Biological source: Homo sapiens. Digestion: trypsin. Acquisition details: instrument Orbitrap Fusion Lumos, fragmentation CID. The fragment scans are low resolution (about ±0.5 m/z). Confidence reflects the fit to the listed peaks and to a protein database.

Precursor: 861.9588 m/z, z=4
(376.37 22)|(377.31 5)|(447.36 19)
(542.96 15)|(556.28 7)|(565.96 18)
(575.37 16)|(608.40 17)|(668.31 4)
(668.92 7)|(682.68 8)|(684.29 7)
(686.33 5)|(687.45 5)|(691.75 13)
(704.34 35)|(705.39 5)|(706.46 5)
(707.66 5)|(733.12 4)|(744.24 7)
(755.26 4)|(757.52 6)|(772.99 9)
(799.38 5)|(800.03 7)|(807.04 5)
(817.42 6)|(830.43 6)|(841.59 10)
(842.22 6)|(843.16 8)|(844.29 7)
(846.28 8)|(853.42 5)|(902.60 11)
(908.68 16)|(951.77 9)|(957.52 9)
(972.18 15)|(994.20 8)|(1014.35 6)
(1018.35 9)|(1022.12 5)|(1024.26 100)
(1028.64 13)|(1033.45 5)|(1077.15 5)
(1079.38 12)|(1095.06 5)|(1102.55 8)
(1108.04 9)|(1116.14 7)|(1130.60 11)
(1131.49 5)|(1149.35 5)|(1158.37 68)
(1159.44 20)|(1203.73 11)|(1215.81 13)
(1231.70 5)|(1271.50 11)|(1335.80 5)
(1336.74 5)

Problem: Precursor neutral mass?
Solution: With 1.00728 as the proton mass, (m/z − 1.00728) × 4 = 3443.806 Da.

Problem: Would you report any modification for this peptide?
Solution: Yes, report a TMT 6/10/11-plex tag on the N-terminus, methylthio (MMTS) blocking on C15 and a TMT 6/10/11-plex tag on K28.

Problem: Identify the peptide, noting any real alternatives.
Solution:
#1 (+229.16)-IQIASESSGIPERPC(+45.99)VLTGTPESIEQAK(+229.16) - 99%

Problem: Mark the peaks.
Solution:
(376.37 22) y1|(377.31 5) y1 isotope|(447.36 19) y2
(542.96 15) ?|(556.28 7) ?|(565.96 18) y8++
(575.37 16) y3|(608.40 17) b10++|(668.31 4) ?
(668.92 7) ?|(682.68 8) ?|(684.29 7) ?
(686.33 5) ?|(687.45 5) ?|(691.75 13) ?
(704.34 35) y4|(705.39 5) y4 isotope|(706.46 5) ?
(707.66 5) ?|(733.12 4) ?|(744.24 7) ?
(755.26 4) ?|(757.52 6) ?|(772.99 9) ?
(799.38 5) ?|(800.03 7) ?|(807.04 5) ?
(817.42 6) y5|(830.43 6) ?|(841.59 10) ?
(842.22 6) ?|(843.16 8) ?|(844.29 7) ?
(846.28 8) ?|(853.42 5) ?|(902.60 11) ?
(908.68 16) ?|(951.77 9) ?|(957.52 9) ?
(972.18 15) b16++|(994.20 8) ?|(1014.35 6) ?
(1018.35 9) ?|(1022.12 5) ?|(1024.26 100) ?
(1028.64 13) b17++ or b8-NH3|(1033.45 5) y7|(1077.15 5) ?
(1079.38 12) b18++|(1095.06 5) ?|(1102.55 8) b9
(1108.04 9) b19++|(1116.14 7) ?|(1130.60 11) y8
(1131.49 5) y8 isotope|(1149.35 5) ?|(1158.37 68) b20++
(1159.44 20) ?|(1203.73 11) ?|(1215.81 13) b10
(1231.70 5) y9|(1271.50 11) b22++|(1335.80 5) ?
(1336.74 5) ?

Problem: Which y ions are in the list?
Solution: y1, y2, y3, y4, y5, y7, y8 and y9.

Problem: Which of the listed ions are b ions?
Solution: b9, b10, b16, b18, b19, b20 and b22.

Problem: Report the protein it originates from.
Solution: Far upstream element-binding protein 3 (FUBP3, Q96I24), residues 111 to 138.

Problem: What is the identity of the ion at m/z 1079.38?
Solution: Peak at m/z 1079.38, assigned b18++: the first 18 residues (IQIASESSGIPERPCVLT), charge 2+.